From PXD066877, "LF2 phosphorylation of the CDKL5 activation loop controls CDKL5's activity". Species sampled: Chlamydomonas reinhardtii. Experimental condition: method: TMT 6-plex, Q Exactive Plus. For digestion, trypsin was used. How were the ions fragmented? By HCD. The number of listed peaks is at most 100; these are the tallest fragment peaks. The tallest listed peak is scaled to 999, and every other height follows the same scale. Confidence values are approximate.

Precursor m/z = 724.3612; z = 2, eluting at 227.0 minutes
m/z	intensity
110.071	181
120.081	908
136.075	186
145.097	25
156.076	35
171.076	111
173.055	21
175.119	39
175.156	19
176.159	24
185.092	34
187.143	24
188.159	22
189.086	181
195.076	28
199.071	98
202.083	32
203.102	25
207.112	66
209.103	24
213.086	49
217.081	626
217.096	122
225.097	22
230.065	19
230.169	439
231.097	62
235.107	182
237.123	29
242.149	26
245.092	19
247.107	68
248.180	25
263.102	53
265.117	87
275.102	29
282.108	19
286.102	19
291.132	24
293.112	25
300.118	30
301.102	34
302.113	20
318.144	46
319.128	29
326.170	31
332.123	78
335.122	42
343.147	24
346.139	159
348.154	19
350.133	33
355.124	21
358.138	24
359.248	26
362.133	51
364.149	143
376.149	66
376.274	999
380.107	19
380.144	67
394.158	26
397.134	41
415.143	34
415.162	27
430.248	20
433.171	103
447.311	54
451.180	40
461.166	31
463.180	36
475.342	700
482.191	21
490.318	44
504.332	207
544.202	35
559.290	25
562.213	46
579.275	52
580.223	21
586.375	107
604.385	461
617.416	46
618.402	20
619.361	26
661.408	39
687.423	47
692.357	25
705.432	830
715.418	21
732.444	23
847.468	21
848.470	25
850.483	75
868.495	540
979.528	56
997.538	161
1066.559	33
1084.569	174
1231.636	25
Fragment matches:
ion	m/z
y1	376.27
y2	475.34
y3	604.39
y4	705.43
y5	868.50
y6	997.54
y7	1084.57
y8	1231.64
b2	217.08
b3	364.15
b4	451.18
b5	580.22
y1-NH3	359.25
y3-H2O	586.38
y4-H2O	687.42
y5-H2O	850.48
y6-H2O	979.53
y7-H2O	1066.56
b2-H2O	199.07
b3-H2O	346.14
b4-H2O	433.17
b5-H2O	562.21
a2	189.09
TE-CO internal	203.10
FS-CO internal	207.11
TE-H2O internal	213.09
FS-H2O internal	217.10
TE internal	231.10
FS internal	235.11
YT-CO internal	237.12
YT-H2O internal	247.11
DF internal	263.10
YT internal	265.12
EY-H2O internal	275.10
EY internal	293.11
DFS-H2O internal	332.12
DFS internal	350.13
SEY-H2O internal	362.13
EYT-H2O internal	376.15
SEY internal	380.14
EYT internal	394.16
imm. F	120.08
imm. Y	136.08
tag ion	230.17
Putative IDs:
1. TDFSEYTEVK[+229.1629] - secure, 99%
Mods: a TMT 6/10/11-plex tag on K10 | Molecular formula: C62[13C]4H99N12[15N]O23 | Theoretical neutral mass: 1446.7081 Da | Cleavages seen: 8 of 9 | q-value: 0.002 | Species: Chlamydomonas reinhardtii | Order not fixed by the main ion series: T1-D2